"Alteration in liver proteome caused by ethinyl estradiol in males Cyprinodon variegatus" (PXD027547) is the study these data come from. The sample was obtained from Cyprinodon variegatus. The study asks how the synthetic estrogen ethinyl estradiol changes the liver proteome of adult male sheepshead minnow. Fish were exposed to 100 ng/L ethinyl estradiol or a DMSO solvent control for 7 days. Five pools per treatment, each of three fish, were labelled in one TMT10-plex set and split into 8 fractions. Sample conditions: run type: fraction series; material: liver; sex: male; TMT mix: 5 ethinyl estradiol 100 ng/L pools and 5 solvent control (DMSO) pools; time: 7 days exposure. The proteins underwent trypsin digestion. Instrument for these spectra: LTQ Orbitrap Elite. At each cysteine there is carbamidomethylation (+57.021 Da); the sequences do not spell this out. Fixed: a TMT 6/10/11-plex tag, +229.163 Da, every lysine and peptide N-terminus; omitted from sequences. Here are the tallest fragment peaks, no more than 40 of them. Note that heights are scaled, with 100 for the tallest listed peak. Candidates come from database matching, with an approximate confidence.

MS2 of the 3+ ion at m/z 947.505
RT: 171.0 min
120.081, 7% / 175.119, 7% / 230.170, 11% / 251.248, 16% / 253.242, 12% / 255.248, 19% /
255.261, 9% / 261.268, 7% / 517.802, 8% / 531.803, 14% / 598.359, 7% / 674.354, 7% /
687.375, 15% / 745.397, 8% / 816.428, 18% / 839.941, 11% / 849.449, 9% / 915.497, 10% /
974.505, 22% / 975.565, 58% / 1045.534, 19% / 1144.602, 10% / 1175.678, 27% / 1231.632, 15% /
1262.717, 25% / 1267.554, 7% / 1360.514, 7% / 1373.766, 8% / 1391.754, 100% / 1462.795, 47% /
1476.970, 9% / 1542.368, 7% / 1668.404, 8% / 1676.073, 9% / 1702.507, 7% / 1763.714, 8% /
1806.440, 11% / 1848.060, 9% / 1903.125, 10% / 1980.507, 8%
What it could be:
  KSWDSLSEAFSVASAAAALSNNR - confident
Modifications: only the fixed ones; Elemental formula: C118[13C]8H200N32[15N]2O40; Theoretical neutral mass: 2839.4870 Da; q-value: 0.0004; Precursor neutral mass: 2839.493 Da
Labelled peaks:
120.08,Imm-F
175.12,y1
230.17,whole tag
531.80,b5++
674.35,y6
687.38,b8-H2O++
745.40,y7
816.43,y8
839.94,b11-H2O++
974.51,y10
975.57,b4
1045.53,y11
1144.60,y12
1175.68,b6
1231.63,y13
1262.72,b7
1373.77,b8-H2O
1391.75,b8
1462.80,b9